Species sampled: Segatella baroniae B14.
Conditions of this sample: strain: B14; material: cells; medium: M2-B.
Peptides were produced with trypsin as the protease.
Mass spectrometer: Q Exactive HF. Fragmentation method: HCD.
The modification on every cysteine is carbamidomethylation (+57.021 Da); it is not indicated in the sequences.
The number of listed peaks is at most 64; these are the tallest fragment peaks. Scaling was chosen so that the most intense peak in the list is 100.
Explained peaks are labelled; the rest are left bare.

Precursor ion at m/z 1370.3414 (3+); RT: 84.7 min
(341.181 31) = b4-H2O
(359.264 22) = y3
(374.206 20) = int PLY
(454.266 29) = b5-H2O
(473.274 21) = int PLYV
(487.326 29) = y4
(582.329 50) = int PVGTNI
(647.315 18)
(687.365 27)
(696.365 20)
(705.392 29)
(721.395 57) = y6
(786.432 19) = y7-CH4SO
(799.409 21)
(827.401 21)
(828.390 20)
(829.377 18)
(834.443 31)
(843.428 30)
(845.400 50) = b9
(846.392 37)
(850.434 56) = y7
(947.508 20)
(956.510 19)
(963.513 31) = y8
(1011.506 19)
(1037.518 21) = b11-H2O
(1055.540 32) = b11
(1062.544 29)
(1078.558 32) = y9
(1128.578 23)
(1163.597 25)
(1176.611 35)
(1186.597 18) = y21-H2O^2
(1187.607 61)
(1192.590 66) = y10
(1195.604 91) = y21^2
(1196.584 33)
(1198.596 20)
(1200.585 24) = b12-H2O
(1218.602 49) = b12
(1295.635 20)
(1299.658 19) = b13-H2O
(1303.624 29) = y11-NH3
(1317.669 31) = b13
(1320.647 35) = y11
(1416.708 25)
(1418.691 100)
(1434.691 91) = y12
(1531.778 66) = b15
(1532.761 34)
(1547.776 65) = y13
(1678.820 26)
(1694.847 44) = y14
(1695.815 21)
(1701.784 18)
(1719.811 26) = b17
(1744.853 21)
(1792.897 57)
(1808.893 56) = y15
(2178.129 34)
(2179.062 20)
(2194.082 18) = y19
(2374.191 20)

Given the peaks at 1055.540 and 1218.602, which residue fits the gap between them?
A gap of 163.062 fits tyrosine (Y), residue mass 163.063.

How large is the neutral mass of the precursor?
It is 4108.002 Da, since (m/z − 1.00728) × 3 gives that value.

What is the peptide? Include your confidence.
GISTINGSDPLYVVDGMPVGTNINFLNQNDIESM[Oxidation]QVLK, probability 0.99

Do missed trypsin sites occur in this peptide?
No site was missed.

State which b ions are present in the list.
b9, b11, b12, b13, b15 and b17.